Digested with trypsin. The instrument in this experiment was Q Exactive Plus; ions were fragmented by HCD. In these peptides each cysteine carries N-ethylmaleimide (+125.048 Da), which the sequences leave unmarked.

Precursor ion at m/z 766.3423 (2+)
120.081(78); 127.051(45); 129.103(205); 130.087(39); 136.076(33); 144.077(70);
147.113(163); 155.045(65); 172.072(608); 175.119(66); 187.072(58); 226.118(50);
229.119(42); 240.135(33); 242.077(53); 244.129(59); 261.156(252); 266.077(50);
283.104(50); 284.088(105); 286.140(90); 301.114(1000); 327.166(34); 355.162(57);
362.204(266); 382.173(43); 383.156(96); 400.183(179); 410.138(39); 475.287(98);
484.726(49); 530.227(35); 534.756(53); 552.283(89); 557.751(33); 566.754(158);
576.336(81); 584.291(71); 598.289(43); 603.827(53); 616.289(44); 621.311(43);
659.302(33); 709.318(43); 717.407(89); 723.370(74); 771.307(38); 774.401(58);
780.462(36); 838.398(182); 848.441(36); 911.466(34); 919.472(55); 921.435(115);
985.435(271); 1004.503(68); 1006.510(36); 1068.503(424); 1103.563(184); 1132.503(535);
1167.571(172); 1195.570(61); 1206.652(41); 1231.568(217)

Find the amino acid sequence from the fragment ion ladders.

The precursor ion (m/z 766.3423, charge 2+) has a neutral mass of 1530.670 Da.

Reading from the C-terminal end, the y series starts at water plus a proton (19.018):
y1 147.113: +128.095 = K
y2 261.156: +114.043 = N
y3 362.204: +101.048 = T
y4 475.287: +113.083 = L/I
y5 576.336: +101.049 = T
y6 723.370: +147.034 = M(+15.99)
y7 838.398: +115.028 = D
y8 985.435: +147.037 = M(+15.99)
y9 1132.503: +147.068 = F
y10 1231.568: +99.065 = V
MH+ exceeds the last y ion by 300.11, corresponding to a gap consistent with H + Y, or N + W

b fragments, read from the N-terminus, starting with one proton (1.007):
b2 172.072: +171.065 = a gap consistent with G + N
b3 301.114: +129.042 = E
b4 400.183: +99.069 = V

So far the sequence reads <gap 171.065>EVFM[Oxidation]DM[Oxidation]TLTNK, with masses in place of the unread parts. L is written for L/I.

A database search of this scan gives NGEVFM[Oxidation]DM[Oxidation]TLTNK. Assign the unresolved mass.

171.065 Da is NG, whose residues add up to 171.064.
The peptide's calculated mass is 1530.669 Da.

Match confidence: high, 99%
Fragment assignments: 147.113: y1 | 261.156: y2 | 362.204: y3 | 475.287: y4 | 576.336: y5 | 723.370: y6 | 838.398: y7 | 985.435: y8 | 1132.503: y9 | 566.754: y9 2+ | 1231.568: y10 | 616.289: y10 2+ | 709.318: y12 2+ | 172.072: b2 | 301.114: b3 | 400.183: b4 | 129.103: y1-H2O | 130.087: y1-NH3 | 244.129: y2-NH3 | 774.401: y7-CH4SO | 921.435: y8-CH4SO | 1068.503: y9-CH4SO | 534.756: y9-CH4SO 2+ | 557.751: y9-H2O 2+ | 1167.571: y10-CH4SO | 584.291: y10-CH4SO 2+ | 155.045: b2-NH3 | 283.104: b3-H2O | 284.088: b3-NH3 | 382.173: b4-H2O | 383.156: b4-NH3 | 530.227: b5-NH3 | 144.077: a2 | 187.072: int. GE | 229.119: int. EV | 286.140: int. GEV | 410.138: int. FM[Oxidation]D | 120.081: immonium F
Further peaks fit a co-eluting peptide: SSNVKEHGEVGAPSANLNNAFR, 3+, precursor 766.71. Ions: 175.119: y1 | 621.311: y5 | 848.441: y7 | 919.472: y8 | 1006.510: y9 | 1103.563: y10 | 1195.570: b12